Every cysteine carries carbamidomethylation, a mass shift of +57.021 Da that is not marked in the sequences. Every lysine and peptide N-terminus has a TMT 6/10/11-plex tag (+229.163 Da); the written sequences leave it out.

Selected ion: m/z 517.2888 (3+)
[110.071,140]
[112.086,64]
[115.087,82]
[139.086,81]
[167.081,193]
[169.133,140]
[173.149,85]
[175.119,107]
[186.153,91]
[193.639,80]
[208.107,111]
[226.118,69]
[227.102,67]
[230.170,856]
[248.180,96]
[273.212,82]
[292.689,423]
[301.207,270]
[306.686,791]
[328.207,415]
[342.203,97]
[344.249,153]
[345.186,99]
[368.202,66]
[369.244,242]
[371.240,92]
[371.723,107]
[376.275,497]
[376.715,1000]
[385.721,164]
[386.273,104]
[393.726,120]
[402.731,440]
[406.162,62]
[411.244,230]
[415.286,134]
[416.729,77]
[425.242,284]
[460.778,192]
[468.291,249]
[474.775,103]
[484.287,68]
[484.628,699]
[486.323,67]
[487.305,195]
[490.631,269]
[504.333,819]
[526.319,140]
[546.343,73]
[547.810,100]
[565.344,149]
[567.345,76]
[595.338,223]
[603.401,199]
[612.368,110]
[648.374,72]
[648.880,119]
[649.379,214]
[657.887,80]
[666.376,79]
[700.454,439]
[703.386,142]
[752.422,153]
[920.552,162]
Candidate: RPEAS[Phospho]PVQK
Estimated confidence: 99%
Modifications: phosphorylation on S5 | Molecular formula: C59[13C]8H115N16[15N]2O21P | Theoretical neutral mass: 1548.8431 Da | Matched intensity: 52% | Source protein: MAP7 domain-containing protein 1 (MAP7D1, Q3KQU3) | Residues: 406-414 | Protein's organism: Homo sapiens | Precursor neutral mass: 1548.845 Da
Annotated peaks: 376.275 (y1+); 504.333 (y2+); 603.401 (y3+); 700.454 (y4+); 386.273 (b1+); 193.639 (b1++); 612.368 (b3+); 306.686 (b3++); 342.203 (b4++); 486.323 (y2-H2O+); 487.305 (y2-NH3+); 595.338 (b3-NH3+); 666.376 (b4-NH3+); 752.422 (b5-H3PO4+); 376.715 (b5-H3PO4++); 425.242 (b6-H3PO4++); 474.775 (b7-H3PO4++); 484.628 (prec-H3PO4+++); 227.102 (internal-PE); 112.086 (Imm-R-NH3); 230.170 (cleaved tag)

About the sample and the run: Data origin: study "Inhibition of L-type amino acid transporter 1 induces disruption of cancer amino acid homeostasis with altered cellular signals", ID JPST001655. The sample under study is from Homo sapiens. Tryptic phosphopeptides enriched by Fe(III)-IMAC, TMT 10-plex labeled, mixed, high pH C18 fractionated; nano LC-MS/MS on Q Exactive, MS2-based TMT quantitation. Recorded for this sample: material: biliary tract cancer cells; strain: KKU-100; time: 15 min; extract: Fe(III)-IMAC phosphopeptide enrichment. For digestion, trypsin was used. Spectra from Q Exactive.